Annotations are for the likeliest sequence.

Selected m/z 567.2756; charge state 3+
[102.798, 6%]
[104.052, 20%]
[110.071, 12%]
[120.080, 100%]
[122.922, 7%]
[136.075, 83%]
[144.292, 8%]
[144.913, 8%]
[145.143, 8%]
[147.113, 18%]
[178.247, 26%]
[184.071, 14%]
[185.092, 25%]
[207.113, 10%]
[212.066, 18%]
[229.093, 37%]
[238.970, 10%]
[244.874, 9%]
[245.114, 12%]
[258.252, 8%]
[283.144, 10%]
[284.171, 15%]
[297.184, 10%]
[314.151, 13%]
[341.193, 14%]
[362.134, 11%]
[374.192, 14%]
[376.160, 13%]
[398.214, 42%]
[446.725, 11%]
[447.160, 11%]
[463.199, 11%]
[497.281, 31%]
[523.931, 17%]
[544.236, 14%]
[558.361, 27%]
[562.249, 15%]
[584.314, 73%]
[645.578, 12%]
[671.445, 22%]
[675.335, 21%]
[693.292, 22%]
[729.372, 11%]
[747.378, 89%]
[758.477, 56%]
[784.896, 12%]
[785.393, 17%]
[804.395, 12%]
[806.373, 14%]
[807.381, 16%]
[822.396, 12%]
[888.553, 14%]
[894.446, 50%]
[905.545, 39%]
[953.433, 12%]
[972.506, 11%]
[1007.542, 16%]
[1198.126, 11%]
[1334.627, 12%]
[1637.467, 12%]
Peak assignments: 147.113: y1 +K, 284.171: y2 +H, 341.193: y3 +G, 398.214: y4 +G, 497.281: y5 +V, 584.314: y6 +S, 747.378: y7 +Y, 374.192: y7^2+, 894.446: y8 +F, 784.896: y14^2+, 463.199: b4, 693.292: b6 +TE, 806.373: b7 +L, 953.433: b8 +F, 729.372: y7-H2O, 185.092: internal-PS, 562.249: internal-PSFTE, 675.335: internal-PSFTEL, 104.052: Imm-M, 110.071: Imm-H, 120.080: Imm-F, 136.075: Imm-Y, 785.393: y14^2+ iso1
Possible identities: {"MPSFTELFYSVGGHK": 0.99}
Precursor mass error: -1.5 ppm | Matched intensity: 56% | Order taken from the database: P2-F4, T5-E6

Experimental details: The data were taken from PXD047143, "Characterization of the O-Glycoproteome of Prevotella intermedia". The material is from Prevotella intermedia ATCC 25611 = DSM 20706. Experimental condition: strain: ATCC 25611. For digestion, trypsin was used. Mass spectrometer: Orbitrap Fusion Lumos.